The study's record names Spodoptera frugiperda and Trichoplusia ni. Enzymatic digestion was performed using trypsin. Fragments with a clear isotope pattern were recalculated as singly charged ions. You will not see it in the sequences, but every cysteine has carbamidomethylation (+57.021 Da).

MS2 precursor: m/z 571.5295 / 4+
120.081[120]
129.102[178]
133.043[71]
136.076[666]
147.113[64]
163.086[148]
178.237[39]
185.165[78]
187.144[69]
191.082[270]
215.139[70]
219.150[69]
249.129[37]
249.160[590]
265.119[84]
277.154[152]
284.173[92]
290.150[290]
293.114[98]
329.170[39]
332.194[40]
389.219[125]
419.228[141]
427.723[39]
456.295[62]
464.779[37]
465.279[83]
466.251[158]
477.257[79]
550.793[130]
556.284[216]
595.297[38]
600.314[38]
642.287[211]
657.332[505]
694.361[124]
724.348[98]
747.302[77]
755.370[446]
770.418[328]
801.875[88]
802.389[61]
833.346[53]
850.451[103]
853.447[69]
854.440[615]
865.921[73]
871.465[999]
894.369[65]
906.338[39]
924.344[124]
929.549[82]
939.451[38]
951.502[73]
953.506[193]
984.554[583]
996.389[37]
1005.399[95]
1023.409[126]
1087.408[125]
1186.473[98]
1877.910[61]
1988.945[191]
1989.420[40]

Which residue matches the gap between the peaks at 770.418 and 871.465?
Between the peaks lies a gap of 101.047, matching threonine (T), for which the residue mass is 101.048.

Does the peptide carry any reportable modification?
No modifications to list.

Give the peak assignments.
  120.081 immonium F
  129.102 y1-H2O
  133.043 immonium C(cam)
  136.076 immonium Y
  147.113 y1
  187.144 int IT-CO
  215.139 int IT
  249.160 a2
  265.119 int YE-CO
  277.154 b2
  293.114 int YE
  329.170 y6 2+
  332.194 y3
  419.228 y4
  427.723 y8-NH3 2+
  556.284 y5
  657.332 y6
  770.418 y7
  801.875 y14 2+
  853.447 y8-H2O
  854.440 y8-NH3
  865.921 y15 2+
  871.465 y8
  939.451 y16 2+
  984.554 y9
  1877.910 y16
  1988.945 y17-H2O

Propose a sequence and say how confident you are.
1) LYEFKDDECVITLTHSNAK (confidence 99%)